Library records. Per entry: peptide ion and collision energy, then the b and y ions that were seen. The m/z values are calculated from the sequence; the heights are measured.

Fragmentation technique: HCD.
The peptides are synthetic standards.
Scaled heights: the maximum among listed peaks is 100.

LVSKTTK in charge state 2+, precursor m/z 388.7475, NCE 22
m=564.335;h=100 y5+
m=213.160;h=24 b2+
m=663.404;h=22 y6+
m=332.205;h=7 y6++
m=147.113;h=4 y1+
m=349.208;h=4 y3+
m=282.671;h=3 y5++
m=477.303;h=2 y4+
m=630.382;h=2 b6+
m=248.160;h=1 y2+

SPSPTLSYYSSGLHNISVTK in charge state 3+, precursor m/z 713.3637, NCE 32
m=185.092;h=100 b2+
m=933.983;h=68 y17++
m=778.391;h=62 y14++
m=1142.616;h=51 y11+
m=798.447;h=38 y7+
m=272.124;h=34 b3+
m=834.933;h=30 y15++
m=1305.680;h=30 y12+
m=248.160;h=29 y2+
m=653.344;h=29 y12++
m=977.499;h=29 y18++
m=734.875;h=27 y13++
m=1055.584;h=27 y10+
m=147.113;h=25 y1+
m=434.261;h=25 y4+
m=661.388;h=24 y6+
m=885.457;h=24 y16++
m=571.812;h=19 y11++
m=968.552;h=18 y9+
m=399.727;h=16 y7++
m=1555.775;h=15 y14+
m=1468.743;h=12 y13+
m=547.345;h=9 y5+
m=583.309;h=8 b6+
m=484.780;h=4 y9++
m=528.296;h=4 y10++
m=347.229;h=3 y3+
m=833.404;h=3 b8+
m=911.531;h=3 y8+
m=996.467;h=3 b9+

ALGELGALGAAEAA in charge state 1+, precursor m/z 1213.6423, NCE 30
m=612.335;h=100 b7+
m=371.193;h=64 b4+
m=541.298;h=50 b6+
m=484.277;h=38 b5+
m=242.150;h=34 b3+
m=725.419;h=34 b8+
m=782.441;h=31 b9+
m=853.478;h=31 b10+
m=924.515;h=18 b11+
m=602.314;h=16 y7+
m=185.128;h=15 b2+
m=1053.557;h=10 b12+
m=843.457;h=9 y10+
m=489.230;h=7 y6+
m=1124.595;h=6 b13+

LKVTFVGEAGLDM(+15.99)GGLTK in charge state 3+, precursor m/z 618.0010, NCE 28
m=737.350;h=100 y7+
m=907.455;h=67 y9+
m=1002.562;h=32 b10+
m=874.503;h=31 b8+
m=978.492;h=28 y10+
m=622.323;h=27 y6+
m=475.287;h=25 y5+
m=489.750;h=21 y10++
m=850.434;h=21 y8+
m=688.439;h=20 b6+
m=425.721;h=17 y8++
m=248.160;h=14 y2+
m=454.231;h=14 y9++
m=589.371;h=14 b5+
m=745.461;h=13 b7+
m=242.186;h=12 b2+
m=369.179;h=12 y7++
m=945.540;h=12 b9+
m=1164.557;h=11 y12+
m=147.113;h=10 y1+
m=558.327;h=7 b11++
m=437.755;h=6 b8++
m=341.255;h=5 b3+
m=442.302;h=5 b4+
m=361.245;h=4 y3+
m=418.266;h=4 y4+
m=632.316;h=4 y13++
m=1115.646;h=4 b11+
m=1107.535;h=3 y11+
m=473.274;h=2 b9++
m=582.782;h=2 y12++
m=615.840;h=2 b12++
m=805.908;h=2 y16++
m=869.956;h=2 y17++

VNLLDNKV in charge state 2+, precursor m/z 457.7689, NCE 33
m=214.119;h=100 b2+
m=246.181;h=58 y2+
m=118.086;h=55 y1+
m=588.335;h=39 y5+
m=701.419;h=35 y6+
m=475.251;h=34 y4+
m=360.224;h=28 y3+
m=327.203;h=24 b3+
m=815.462;h=20 y7+

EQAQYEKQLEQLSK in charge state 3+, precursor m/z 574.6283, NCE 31
m=732.888;h=100 y12++
m=633.340;h=79 y10++
m=604.330;h=42 y5+
m=717.414;h=36 y6+
m=234.145;h=31 y2+
m=487.287;h=29 y8++
m=697.370;h=24 y11++
m=845.473;h=22 y7+
m=475.287;h=19 y4+
m=551.809;h=17 y9++
m=347.229;h=16 y3+
m=147.113;h=15 y1+
m=258.108;h=15 b2+
m=973.568;h=11 y8+
m=1102.610;h=5 y9+
m=1265.674;h=5 y10+
m=359.211;h=3 y6++
m=796.918;h=3 y13++
m=423.240;h=2 y7++
m=559.777;h=2 b9++
m=1118.548;h=2 b9+
m=329.146;h=1 b3+
m=877.405;h=1 b7+

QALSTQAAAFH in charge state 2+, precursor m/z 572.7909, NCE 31
m=156.077;h=100 y1+
m=832.395;h=55 y8+
m=200.103;h=52 b2+
m=303.145;h=50 y2+
m=516.257;h=48 y5+
m=313.187;h=37 b3+
m=374.182;h=34 y3+
m=745.363;h=33 y7+
m=945.479;h=33 y9+
m=445.219;h=32 y4+
m=644.315;h=22 y6+
m=373.185;h=7 y7++
m=1016.516;h=6 y10+
m=322.661;h=4 y6++
m=400.219;h=3 b4+
m=501.267;h=3 b5+
m=416.701;h=2 y8++
m=473.243;h=2 y9++

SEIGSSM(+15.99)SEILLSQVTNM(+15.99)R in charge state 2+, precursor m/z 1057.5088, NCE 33
m=851.404;h=100 y7+
m=964.488;h=79 y8+
m=1077.572;h=75 y9+
m=537.245;h=48 y4+
m=217.082;h=42 b2+
m=1190.656;h=36 y10+
m=764.372;h=30 y6+
m=636.313;h=27 y5+
m=708.287;h=18 b7+
m=175.119;h=17 y1+
m=1406.731;h=17 y12+
m=436.197;h=16 y3+
m=924.362;h=12 b9+
m=322.154;h=6 y2+
m=330.166;h=6 b3+
m=1037.446;h=6 b10+
m=1319.699;h=6 y11+
m=1150.530;h=5 b11+

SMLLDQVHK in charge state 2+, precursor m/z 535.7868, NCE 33
m=739.410;h=100 y6+
m=852.494;h=88 y7+
m=219.080;h=85 b2+
m=626.326;h=78 y5+
m=284.172;h=58 y2+
m=147.113;h=33 y1+
m=332.164;h=30 b3+
m=511.299;h=19 y4+
m=426.751;h=18 y7++
m=383.240;h=13 y3+
m=370.208;h=7 y6++
m=492.271;h=7 y8++
m=445.248;h=3 b4+
m=688.333;h=2 b6+
m=924.461;h=2 b8+

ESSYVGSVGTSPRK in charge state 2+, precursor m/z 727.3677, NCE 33
m=888.490;h=100 y9+
m=645.368;h=42 y6+
m=987.558;h=32 y10+
m=831.468;h=16 y8+
m=744.436;h=15 y7+
m=304.114;h=13 b3+
m=467.177;h=11 b4+
m=487.299;h=9 y4+
m=619.330;h=9 y12++
m=400.267;h=8 y3+
m=494.283;h=7 y10++
m=444.749;h=6 y9++
m=575.814;h=6 y11++
m=588.346;h=6 y5+
m=217.082;h=5 b2+
m=662.846;h=5 y13++
m=1150.621;h=5 y11+
m=566.246;h=4 b5+
m=1237.654;h=4 y12+

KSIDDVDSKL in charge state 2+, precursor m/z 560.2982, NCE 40
m=216.134;h=100 b2+
m=347.229;h=48 y3+
m=260.197;h=39 y2+
m=773.368;h=30 b7+
m=444.245;h=26 b4+
m=559.272;h=26 b5+
m=329.218;h=22 b3+
m=462.256;h=22 y4+
m=658.341;h=17 b6+
m=791.378;h=13 y7+
m=991.494;h=13 y9+
m=132.102;h=9 y1+
m=561.324;h=9 y5+
m=676.351;h=9 y6+
m=860.400;h=9 b8+
m=904.462;h=4 y8+